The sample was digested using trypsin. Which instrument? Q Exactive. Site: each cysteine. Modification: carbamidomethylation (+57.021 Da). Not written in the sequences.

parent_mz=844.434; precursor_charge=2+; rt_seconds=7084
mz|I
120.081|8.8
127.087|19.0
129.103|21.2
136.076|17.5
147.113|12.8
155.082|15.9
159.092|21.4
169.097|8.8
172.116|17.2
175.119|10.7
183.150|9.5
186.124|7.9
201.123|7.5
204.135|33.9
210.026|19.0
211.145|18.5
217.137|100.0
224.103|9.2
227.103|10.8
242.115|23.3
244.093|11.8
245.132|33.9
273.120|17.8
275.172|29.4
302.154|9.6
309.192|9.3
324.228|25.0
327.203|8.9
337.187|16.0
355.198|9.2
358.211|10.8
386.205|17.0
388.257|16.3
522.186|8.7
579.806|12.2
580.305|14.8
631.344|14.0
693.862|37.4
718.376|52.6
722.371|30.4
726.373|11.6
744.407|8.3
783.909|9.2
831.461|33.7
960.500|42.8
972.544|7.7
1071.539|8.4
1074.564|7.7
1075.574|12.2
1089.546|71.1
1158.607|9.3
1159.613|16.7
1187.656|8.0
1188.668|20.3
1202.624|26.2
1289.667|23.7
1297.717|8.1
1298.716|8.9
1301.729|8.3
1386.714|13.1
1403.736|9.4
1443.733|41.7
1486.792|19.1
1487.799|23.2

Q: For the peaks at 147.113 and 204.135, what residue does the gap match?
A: Here the gap is 57.022, a match for glycine (G) with its residue mass of 57.021.

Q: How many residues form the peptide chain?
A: 16 residues.

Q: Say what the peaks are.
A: 127.087 is internal-GP-CO; 129.103 is y1-H2O; 147.113 is y1; 155.082 is internal-GP; 186.124 is y2-H2O; 201.123 is internal-SL; 204.135 is y2; 217.137 is a2; 224.103 is internal-GPS-H2O; 242.115 is internal-GPS; 244.093 is internal-NE; 245.132 is b2; 275.172 is y3; 302.154 is b3; 355.198 is internal-IGPS; 388.257 is y4; 631.344 is y6; 693.862 is y13++; 718.376 is y7; 722.371 is y14++; 831.461 is y8; 960.500 is y9; 1071.539 is y10-H2O; 1089.546 is y10; 1202.624 is y11; 1289.667 is y12; 1386.714 is y13; 1443.733 is y14

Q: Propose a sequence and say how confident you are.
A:
* MIGPSLEEISNELAGK	99%
Likely interfering peptide: ASNLIIVDELTLAEGK/2 at m/z 843.47, with 273.120 is b3; 386.205 is b4; 1074.564 is y10; 1187.656 is y11